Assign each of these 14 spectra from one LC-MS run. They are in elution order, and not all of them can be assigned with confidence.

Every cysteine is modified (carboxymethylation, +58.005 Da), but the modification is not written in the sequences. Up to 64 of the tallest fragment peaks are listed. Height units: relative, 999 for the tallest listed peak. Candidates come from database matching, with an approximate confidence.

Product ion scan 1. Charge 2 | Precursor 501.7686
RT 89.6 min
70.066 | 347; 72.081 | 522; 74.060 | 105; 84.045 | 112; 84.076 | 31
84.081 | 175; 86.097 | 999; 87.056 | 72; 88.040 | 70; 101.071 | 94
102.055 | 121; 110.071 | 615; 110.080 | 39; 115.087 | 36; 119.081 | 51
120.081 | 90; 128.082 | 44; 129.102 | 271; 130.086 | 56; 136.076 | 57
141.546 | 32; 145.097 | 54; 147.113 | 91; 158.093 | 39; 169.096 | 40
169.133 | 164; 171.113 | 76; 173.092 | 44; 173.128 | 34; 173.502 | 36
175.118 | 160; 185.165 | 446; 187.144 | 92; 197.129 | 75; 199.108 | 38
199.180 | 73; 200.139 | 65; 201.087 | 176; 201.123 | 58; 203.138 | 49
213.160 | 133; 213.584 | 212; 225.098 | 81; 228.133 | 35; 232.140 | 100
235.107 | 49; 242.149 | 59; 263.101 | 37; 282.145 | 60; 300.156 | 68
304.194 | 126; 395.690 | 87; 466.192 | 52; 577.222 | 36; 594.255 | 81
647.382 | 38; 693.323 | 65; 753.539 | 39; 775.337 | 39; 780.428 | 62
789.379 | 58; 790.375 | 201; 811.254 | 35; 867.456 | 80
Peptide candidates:
  VLPVQCTGK, probability 0.85
Residues the ladder does not order: V1-L2, C6-G8
Assigned peaks: 70.066 = Imm-P, 72.081 = Imm-V, 74.060 = Imm-T, 84.045 = Imm-Q-NH3, 84.081 = Imm-K-NH3, 86.097 = Imm-L/I, 101.071 = Imm-Q, 129.102 = y1-H2O, 130.086 = y1-NH3, 147.113 = y1, 169.133 = int PV-CO, 185.165 = a2, 197.129 = int PV, 200.139 = int VQ-CO, 213.160 = b2, 228.133 = int VQ, 395.690 = y7++, 466.192 = y4, 577.222 = y5-NH3, 594.255 = y5, 693.323 = y6, 790.375 = y7

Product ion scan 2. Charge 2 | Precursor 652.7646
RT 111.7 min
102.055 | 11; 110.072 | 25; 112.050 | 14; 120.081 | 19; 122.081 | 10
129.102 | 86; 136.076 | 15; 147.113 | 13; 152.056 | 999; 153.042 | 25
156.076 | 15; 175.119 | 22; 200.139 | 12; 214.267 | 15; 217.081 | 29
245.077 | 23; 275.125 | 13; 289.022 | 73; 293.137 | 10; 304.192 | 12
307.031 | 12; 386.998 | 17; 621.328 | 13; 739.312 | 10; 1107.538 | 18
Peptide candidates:
  DEGTYTCALHH, probability 0.80
Assigned peaks: 102.055 = Imm-E, 110.072 = Imm-H, 136.076 = Imm-Y, 156.076 = y1, 217.081 = a2, 245.077 = b2, 275.125 = y2-H2O, 293.137 = y2, 739.312 = y6

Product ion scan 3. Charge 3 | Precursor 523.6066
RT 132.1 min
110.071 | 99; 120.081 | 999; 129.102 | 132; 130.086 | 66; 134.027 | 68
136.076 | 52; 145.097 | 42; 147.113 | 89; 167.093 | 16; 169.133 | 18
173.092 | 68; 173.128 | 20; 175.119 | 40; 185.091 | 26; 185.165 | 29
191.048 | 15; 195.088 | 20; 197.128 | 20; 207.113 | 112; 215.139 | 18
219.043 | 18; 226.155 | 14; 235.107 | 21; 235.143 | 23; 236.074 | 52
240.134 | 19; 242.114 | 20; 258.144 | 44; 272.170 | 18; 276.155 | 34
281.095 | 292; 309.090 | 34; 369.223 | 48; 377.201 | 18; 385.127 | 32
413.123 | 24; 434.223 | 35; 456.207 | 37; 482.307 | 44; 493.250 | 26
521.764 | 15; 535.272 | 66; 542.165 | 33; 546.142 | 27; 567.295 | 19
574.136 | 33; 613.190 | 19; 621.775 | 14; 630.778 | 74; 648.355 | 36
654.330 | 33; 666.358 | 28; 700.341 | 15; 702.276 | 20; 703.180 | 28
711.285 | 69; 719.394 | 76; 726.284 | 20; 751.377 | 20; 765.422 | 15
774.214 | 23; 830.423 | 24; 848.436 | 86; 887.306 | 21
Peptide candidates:
  FSLGATTHVSPGTHR picked at isotope +1, probability 0.35
Assigned peaks: 110.071 = Imm-H, 120.081 = Imm-F, 175.119 = y1, 207.113 = y3++, 235.107 = b2, 240.134 = int SLG-H2O, 242.114 = int SPG, 258.144 = int SLG, 377.201 = y7++, 567.295 = y5, 654.330 = y6

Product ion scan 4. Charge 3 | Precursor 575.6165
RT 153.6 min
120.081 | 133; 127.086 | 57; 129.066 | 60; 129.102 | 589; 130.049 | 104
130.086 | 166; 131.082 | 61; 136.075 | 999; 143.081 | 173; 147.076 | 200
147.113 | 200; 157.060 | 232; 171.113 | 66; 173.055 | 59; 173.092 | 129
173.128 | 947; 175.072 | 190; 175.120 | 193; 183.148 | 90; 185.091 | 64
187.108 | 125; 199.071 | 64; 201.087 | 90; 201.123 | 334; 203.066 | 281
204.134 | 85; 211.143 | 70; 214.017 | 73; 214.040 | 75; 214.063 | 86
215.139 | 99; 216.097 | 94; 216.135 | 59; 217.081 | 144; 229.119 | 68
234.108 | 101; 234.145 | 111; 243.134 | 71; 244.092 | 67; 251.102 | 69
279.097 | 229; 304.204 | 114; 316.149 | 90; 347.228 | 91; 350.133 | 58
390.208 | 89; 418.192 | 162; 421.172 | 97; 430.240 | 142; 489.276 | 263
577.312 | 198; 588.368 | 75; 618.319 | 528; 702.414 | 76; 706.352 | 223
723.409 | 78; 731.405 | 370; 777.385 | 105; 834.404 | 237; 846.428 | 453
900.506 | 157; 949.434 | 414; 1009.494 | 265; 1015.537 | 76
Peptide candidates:
  SDESYKDPTNIQLSK, probability 0.98
Residues the ladder does not order: S1-D2, E3-K6, P8-T9, I11-Q12
Assigned peaks: 129.102 = y1-H2O, 130.086 = y1-NH3, 136.075 = Imm-Y, 147.113 = y1, 175.072 = a2, 203.066 = b2, 216.135 = y2-H2O, 234.145 = y2, 347.228 = y3, 588.368 = y5, 702.414 = y6, 900.506 = y8, 1015.537 = y9

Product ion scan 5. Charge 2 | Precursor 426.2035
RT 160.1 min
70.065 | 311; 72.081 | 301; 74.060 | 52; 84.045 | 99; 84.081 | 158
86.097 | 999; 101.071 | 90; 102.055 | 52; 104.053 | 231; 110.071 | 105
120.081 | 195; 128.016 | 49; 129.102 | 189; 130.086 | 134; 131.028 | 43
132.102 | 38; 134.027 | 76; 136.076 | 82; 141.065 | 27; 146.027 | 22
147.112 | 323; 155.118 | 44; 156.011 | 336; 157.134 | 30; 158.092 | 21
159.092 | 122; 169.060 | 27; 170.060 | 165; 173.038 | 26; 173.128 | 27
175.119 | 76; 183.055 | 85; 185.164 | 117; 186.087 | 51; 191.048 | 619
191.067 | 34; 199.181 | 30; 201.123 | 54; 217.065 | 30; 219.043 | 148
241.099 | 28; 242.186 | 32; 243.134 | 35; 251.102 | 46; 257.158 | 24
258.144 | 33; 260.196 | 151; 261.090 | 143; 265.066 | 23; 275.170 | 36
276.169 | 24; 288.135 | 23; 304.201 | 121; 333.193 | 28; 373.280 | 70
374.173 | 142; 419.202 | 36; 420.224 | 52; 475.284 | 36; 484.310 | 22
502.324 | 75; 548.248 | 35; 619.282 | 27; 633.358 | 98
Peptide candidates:
  GCMELLK, probability 0.99
Residues the ladder does not order: G1-C2
Assigned peaks: 84.045 = Imm-E-H2O, 84.081 = Imm-K-NH3, 86.097 = Imm-L/I, 102.055 = Imm-E, 104.053 = Imm-M, 129.102 = y1-H2O, 130.086 = y1-NH3, 147.112 = y1, 191.048 = a2, 219.043 = b2, 242.186 = y2-H2O, 243.134 = int EL, 260.196 = y2, 261.090 = int ME, 373.280 = y3, 374.173 = int MEL, 484.310 = y4-H2O, 502.324 = y4, 633.358 = y5

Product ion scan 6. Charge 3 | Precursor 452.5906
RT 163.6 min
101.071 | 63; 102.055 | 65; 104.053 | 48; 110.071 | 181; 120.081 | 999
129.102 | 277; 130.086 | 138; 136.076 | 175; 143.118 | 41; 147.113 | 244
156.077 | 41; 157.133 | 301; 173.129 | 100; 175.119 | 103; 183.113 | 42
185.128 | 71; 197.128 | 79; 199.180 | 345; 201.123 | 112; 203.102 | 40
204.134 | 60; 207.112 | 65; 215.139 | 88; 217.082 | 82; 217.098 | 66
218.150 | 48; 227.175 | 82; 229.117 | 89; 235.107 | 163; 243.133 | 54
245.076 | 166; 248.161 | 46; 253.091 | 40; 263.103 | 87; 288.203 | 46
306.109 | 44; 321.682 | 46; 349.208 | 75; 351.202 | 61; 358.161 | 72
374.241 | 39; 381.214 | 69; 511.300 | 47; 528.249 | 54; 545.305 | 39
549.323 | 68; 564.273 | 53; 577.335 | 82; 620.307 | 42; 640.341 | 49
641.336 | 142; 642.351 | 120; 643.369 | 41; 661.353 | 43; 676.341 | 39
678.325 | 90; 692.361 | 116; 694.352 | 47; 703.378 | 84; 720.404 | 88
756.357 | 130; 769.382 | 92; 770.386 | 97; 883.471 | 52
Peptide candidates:
  LLDHGASLSITTK, probability 0.90
Residues the ladder does not order: D3-S7, S9-I10
Assigned peaks: 110.071 = Imm-H, 129.102 = y1-H2O, 130.086 = y1-NH3, 147.113 = y1, 199.180 = a2, 227.175 = b2, 248.161 = y2, 349.208 = y3, 549.323 = y5, 676.341 = b7-H2O, 694.352 = b7

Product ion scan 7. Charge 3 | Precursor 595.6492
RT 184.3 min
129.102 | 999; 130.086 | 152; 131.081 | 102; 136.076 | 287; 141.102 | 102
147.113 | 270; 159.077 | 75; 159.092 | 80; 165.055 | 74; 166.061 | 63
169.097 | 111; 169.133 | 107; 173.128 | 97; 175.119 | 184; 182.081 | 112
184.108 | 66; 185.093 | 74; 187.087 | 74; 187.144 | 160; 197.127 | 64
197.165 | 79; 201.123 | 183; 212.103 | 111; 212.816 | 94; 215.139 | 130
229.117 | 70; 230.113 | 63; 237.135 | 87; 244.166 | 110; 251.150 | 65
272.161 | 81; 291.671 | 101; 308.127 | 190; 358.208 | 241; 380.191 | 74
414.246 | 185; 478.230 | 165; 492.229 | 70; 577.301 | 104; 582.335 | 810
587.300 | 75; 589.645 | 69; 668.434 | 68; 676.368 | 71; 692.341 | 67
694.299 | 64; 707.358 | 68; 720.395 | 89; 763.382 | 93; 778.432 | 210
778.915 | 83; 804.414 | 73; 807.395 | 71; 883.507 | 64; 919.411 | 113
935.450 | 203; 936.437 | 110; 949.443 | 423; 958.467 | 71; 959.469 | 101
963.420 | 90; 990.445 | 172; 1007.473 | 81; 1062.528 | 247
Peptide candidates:
  QTAASAGLVDAPVPAPAAR with a sodium ion in place of a proton (+21.982 Da); the site is not settled, probability 0.40
Assigned peaks: 175.119 = y1, 212.103 = b2-H2O, 230.113 = b2, 291.671 = y6++, 414.246 = y4, 582.335 = y6, 589.645 = precursor-H2O+++, 919.411 = b10-NH3, 936.437 = b10, 990.445 = b11-NH3, 1007.473 = b11

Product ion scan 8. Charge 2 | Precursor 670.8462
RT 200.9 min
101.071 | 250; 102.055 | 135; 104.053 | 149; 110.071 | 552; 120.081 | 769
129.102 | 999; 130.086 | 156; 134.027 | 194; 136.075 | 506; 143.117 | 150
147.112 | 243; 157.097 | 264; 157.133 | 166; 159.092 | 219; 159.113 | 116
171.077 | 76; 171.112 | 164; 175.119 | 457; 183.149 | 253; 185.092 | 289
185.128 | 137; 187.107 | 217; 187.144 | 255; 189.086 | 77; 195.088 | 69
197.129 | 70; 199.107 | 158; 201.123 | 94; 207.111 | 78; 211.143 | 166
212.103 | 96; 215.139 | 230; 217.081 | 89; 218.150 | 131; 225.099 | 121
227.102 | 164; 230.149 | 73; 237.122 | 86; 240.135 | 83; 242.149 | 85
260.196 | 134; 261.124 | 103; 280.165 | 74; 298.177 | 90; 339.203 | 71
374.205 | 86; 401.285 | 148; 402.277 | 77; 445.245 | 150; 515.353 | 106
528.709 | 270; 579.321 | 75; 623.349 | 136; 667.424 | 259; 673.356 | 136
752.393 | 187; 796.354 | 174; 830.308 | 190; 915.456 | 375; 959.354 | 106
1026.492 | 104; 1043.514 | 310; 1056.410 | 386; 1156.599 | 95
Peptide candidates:
  SPIQYEFSLTR, probability 0.99
Source protein: Thy-1 membrane glycoprotein (THY1, A0A5F4WGV9)
Organism: Callithrix jacchus
Residues the ladder does not order: S1-P2, F7-T10
Assigned peaks: 101.071 = Imm-Q, 102.055 = Imm-E, 120.081 = Imm-F, 136.075 = Imm-Y, 157.097 = a2, 175.119 = y1, 185.092 = b2, 280.165 = b3-H2O, 298.177 = b3, 339.203 = int PIQ, 623.349 = y5, 752.393 = y6, 915.456 = y7, 1026.492 = y8-NH3, 1043.514 = y8, 1156.599 = y9

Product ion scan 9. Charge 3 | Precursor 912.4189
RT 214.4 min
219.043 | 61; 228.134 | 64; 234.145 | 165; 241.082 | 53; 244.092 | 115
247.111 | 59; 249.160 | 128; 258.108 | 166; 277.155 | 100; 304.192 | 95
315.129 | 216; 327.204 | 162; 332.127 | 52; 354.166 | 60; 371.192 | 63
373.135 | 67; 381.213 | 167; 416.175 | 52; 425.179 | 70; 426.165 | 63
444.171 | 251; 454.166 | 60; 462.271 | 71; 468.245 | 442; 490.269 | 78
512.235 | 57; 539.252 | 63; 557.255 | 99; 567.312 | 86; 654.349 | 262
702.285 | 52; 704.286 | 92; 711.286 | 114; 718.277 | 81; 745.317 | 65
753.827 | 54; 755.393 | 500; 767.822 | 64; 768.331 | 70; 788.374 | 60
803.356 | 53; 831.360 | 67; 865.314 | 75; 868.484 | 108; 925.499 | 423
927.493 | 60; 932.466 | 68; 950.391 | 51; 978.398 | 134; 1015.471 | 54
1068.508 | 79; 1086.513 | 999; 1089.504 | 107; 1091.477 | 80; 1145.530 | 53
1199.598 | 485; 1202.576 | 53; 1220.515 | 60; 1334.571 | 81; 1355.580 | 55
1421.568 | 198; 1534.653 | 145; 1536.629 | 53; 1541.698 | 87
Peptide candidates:
  ADQELM[+15.9949]TYSHDNIICGITSVSFSK picked at isotope +2, probability 0.99
Source protein: Guanine nucleotide-binding protein G(I)/G(S)/G(T) subunit beta-1 (Gnb1, P62874)
Organism: Mus musculus
Residues the ladder does not order: A1-Q3, T7-N12, S23-K24
Assigned peaks: 219.043 = int CG, 228.134 = int NI, 234.145 = y2, 244.092 = int DQ, 258.108 = int QE, 315.129 = b3, 332.127 = int ICG, 371.192 = int QEL, 373.135 = int DQE, 381.213 = y3, 416.175 = a4, 426.165 = b4-H2O, 444.171 = b4, 454.166 = int SHDN, 468.245 = y4, 539.252 = b5-H2O, 557.255 = b5, 567.312 = y5, 654.349 = y6, 702.285 = b12-H2O++, 704.286 = b6, 711.286 = b12++, 755.393 = y7, 767.822 = b13++, 768.331 = b13++ 13C, 868.484 = y8, 925.499 = y9, 950.391 = b8-H2O, 1015.471 = y18++, 1068.508 = y10-H2O, 1086.513 = y10, 1145.530 = y20++, 1199.598 = y11, 1421.568 = b12, 1534.653 = b13

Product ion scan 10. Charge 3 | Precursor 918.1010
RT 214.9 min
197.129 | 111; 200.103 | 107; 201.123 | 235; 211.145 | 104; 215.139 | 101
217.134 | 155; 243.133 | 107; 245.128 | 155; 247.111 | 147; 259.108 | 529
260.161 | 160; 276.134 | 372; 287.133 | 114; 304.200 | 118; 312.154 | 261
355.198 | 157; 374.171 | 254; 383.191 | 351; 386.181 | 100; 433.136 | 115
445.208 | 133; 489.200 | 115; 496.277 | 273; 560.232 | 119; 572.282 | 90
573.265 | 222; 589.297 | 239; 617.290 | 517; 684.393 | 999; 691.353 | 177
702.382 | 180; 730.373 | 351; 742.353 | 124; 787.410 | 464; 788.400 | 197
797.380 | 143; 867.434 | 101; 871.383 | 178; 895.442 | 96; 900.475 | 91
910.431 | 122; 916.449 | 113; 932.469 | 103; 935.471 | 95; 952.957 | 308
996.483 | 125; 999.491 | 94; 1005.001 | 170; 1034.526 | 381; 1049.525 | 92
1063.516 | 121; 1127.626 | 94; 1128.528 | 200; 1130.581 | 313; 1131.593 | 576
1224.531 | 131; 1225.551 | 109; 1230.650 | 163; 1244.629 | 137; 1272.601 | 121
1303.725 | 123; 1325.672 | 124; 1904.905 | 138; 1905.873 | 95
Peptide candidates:
  LASGDKHPEVPISTCPVDPFEAQWA, probability 0.90
Source protein: Protein numb homolog isoform 1 (NUMB, U3B7N7)
Organism: Callithrix jacchus
Residues the ladder does not order: L1-V10, P11-C15, P16-V17, P19-Q23, W24-A25
Assigned peaks: 276.134 = y2, 386.181 = y3-H2O, 691.353 = b7-H2O, 788.400 = b8-H2O, 797.380 = b15++, 895.442 = b17++, 952.957 = b18++, 1034.526 = b10, 1904.905 = b18

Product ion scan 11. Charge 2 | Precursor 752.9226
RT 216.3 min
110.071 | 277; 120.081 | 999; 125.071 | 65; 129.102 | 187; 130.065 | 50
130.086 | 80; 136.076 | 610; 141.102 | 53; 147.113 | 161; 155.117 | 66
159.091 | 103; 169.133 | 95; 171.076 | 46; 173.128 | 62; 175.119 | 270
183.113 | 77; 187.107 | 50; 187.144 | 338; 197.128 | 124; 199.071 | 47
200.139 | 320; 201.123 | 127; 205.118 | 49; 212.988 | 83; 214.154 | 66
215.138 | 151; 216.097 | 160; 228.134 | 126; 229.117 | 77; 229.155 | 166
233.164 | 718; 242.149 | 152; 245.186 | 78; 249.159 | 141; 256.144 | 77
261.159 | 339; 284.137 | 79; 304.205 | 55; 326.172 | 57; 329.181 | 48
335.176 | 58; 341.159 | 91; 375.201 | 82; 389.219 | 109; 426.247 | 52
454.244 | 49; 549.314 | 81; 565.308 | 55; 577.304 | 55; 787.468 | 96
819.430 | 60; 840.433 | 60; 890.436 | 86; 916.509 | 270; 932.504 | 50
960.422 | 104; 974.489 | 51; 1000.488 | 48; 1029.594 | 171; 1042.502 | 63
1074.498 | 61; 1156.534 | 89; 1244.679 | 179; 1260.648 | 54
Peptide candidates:
  FLSQIESDRLALL, probability 0.75
Assigned peaks: 120.081 = Imm-F, 233.164 = a2, 245.186 = y2, 261.159 = b2, 329.181 = int LSQ, 787.468 = y7, 916.509 = y8, 1029.594 = y9, 1244.679 = y11, 1260.648 = b11

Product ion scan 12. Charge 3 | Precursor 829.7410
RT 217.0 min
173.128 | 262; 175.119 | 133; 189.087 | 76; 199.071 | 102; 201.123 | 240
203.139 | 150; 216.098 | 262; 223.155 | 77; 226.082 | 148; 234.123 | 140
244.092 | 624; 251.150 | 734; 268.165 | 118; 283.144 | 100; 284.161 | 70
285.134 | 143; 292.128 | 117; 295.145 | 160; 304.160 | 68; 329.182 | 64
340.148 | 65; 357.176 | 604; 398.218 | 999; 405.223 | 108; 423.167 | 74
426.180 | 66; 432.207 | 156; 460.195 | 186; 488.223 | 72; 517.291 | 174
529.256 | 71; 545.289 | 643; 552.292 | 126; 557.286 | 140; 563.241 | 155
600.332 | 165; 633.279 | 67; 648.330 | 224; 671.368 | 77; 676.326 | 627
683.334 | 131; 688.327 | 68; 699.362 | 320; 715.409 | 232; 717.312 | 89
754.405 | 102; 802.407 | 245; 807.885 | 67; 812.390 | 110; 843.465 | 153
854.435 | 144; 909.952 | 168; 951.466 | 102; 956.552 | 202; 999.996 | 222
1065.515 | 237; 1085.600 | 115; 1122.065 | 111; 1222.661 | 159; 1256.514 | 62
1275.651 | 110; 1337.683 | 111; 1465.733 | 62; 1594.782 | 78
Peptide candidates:
  NELMYQLEQDHELQGILQER picked at isotope +1, probability 0.99
Source protein: ATP-dependent RNA helicase A (DHX9, U3CWY8)
Organism: Callithrix jacchus
Residues the ladder does not order: N1-E2, Y5-Q6, G15-Q18
Assigned peaks: 175.119 = y1, 216.098 = a2, 226.082 = b2-H2O, 244.092 = b2, 304.160 = y2, 329.182 = a3, 340.148 = b3-NH3, 357.176 = b3, 423.167 = int MYQ, 715.409 = y6, 843.465 = y7, 854.435 = y14++, 909.952 = y15-NH3++, 956.552 = y8, 999.996 = y16++, 1065.515 = y17++, 1085.600 = y9, 1122.065 = y18++, 1222.661 = y10, 1337.683 = y11, 1465.733 = y12, 1594.782 = y13

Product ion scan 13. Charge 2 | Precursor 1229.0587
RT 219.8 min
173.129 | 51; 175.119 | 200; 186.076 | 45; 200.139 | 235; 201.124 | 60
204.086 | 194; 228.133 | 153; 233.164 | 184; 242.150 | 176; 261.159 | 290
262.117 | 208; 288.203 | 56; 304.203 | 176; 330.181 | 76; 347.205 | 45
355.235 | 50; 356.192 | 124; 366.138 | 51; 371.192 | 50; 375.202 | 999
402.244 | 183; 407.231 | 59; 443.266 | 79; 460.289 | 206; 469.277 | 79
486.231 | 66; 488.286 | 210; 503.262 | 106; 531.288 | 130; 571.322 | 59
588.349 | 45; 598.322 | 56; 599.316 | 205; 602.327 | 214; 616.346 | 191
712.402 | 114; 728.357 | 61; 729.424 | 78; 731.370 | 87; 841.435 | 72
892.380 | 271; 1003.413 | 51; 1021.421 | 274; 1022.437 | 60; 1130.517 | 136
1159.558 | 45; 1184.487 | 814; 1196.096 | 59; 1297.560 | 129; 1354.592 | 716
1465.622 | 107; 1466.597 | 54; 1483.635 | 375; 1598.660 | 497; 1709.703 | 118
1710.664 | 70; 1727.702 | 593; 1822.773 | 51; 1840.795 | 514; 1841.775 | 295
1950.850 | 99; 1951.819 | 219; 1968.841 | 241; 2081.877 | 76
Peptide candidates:
  IFNIQLEDEGLYECEAENIR picked at isotope +1, probability 0.45
  IFNIQLEDEGIYECEAENIR picked at isotope +1, probability 0.45
I/L variants: identical fragment masses.
Assigned peaks (first sequence): 175.119 = y1, 200.139 = int NI-CO, 228.133 = int NI, 233.164 = a2, 242.150 = int IQ, 261.159 = b2, 262.117 = int FN, 288.203 = y2, 347.205 = a3, 355.235 = int IQL, 356.192 = int NIQ, 371.192 = int QLE, 375.202 = b3, 402.244 = y3, 460.289 = a4, 469.277 = int NIQL, 488.286 = b4, 503.262 = int FNIQ, 531.288 = y4, 588.349 = a5, 599.316 = b5-NH3, 602.327 = y5, 616.346 = b5, 712.402 = b6-NH3, 729.424 = b6, 731.370 = y6, 841.435 = b7-NH3, 892.380 = y7, 1003.413 = y8-H2O, 1021.421 = y8, 1159.558 = b10, 1184.487 = y9, 1297.560 = y10, 1354.592 = y11, 1465.622 = y12-H2O, 1466.597 = y12-NH3, 1483.635 = y12, 1598.660 = y13, 1709.703 = y14-H2O, 1710.664 = y14-NH3, 1727.702 = y14, 1822.773 = y15-H2O, 1840.795 = y15, 1950.850 = y16-H2O, 1951.819 = y16-NH3, 1968.841 = y16

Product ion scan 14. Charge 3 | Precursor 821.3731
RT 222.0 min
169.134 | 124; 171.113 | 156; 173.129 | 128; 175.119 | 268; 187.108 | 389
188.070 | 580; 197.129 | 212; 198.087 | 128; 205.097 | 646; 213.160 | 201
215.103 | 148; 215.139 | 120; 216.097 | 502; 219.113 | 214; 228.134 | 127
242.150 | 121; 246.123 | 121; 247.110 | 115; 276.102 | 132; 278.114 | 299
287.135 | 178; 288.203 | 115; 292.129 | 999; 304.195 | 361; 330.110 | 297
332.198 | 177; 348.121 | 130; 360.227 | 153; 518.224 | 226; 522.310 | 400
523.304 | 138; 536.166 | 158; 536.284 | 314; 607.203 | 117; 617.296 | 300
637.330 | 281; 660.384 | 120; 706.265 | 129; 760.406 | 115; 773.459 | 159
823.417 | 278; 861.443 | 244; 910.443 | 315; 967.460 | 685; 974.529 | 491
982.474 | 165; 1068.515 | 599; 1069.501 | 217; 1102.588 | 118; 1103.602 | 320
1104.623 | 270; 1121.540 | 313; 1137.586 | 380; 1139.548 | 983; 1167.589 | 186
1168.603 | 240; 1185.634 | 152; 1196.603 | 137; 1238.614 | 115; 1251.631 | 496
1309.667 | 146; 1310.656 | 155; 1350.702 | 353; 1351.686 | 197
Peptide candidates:
  VSCLGVTDDGM[+15.9949]AVATGSWDSFLR picked at isotope +1, probability 0.99
Residues the ladder does not order: V1-S2, L4-G5, T7-M11, S20-F21
Assigned peaks: 175.119 = y1, 187.108 = b2, 242.150 = int AVA, 276.102 = int GM[+15.9949]A, 288.203 = y2, 330.110 = b3-H2O, 348.121 = b3, 518.224 = b5, 522.310 = y4, 617.296 = b6, 637.330 = y5, 823.417 = y6, 910.443 = y7, 967.460 = y8, 1068.515 = y9, 1121.540 = y10-H2O, 1139.548 = y10, 1238.614 = y11, 1309.667 = y12

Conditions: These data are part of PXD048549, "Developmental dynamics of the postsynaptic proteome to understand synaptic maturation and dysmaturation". The study's record names Callithrix jacchus and Mus musculus. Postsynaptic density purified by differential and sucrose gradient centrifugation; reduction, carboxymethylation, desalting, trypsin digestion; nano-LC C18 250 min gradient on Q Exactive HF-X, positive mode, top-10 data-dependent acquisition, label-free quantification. Experimental condition: health: normal; time: adult; extract: postsynaptic density fraction. Proteolysis was carried out with trypsin. Acquisition: HCD on Q Exactive HF-X.